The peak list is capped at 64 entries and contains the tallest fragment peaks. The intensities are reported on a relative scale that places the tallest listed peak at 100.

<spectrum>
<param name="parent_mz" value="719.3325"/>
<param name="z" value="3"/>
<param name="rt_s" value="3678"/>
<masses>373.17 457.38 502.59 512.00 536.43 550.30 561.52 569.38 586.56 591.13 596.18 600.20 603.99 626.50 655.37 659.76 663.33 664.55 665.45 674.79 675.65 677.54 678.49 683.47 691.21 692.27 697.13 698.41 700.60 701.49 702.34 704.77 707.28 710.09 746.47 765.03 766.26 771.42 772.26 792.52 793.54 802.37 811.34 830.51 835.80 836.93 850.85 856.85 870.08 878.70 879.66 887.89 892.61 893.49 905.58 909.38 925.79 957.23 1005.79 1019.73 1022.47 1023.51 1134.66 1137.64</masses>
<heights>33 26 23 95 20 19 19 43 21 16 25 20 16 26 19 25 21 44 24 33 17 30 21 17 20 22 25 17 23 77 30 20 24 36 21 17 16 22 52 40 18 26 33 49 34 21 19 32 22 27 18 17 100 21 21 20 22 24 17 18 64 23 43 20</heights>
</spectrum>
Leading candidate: DRDYIELNDPLM[Oxidation]EYPEK
How sure: very high
Elemental formula: C94H142N22O34S
Backbone bonds with an ion: 10 of 16
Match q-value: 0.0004
Protein match: DNA segregation ATPase FtsK/SpoIIIE, S-DNA-T family (SAMN02745229_03257, A0A1M6C2L6)
Position in protein: 402-418
Stretches of unproven order: D1-Y4, P10-M12, P15-E16
Peak assignments:
mz,ion
373.17,y3
536.43,y4
1022.47,y8
512.00,y8 2+
1137.64,y9
569.38,y9 2+
626.50,y10 2+
550.30,b4
663.33,b5
792.52,b6
905.58,b7
1019.73,b8
1134.66,b9
746.47,b12 2+
811.34,b13 2+
892.61,b14 2+
1005.79,b16 2+
793.54,b6 iso1
1023.51,y8 iso1

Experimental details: Enzymatic digestion was performed using trypsin. The data were collected using CID fragmentation. Expect fragment mass errors of up to 0.5 m/z.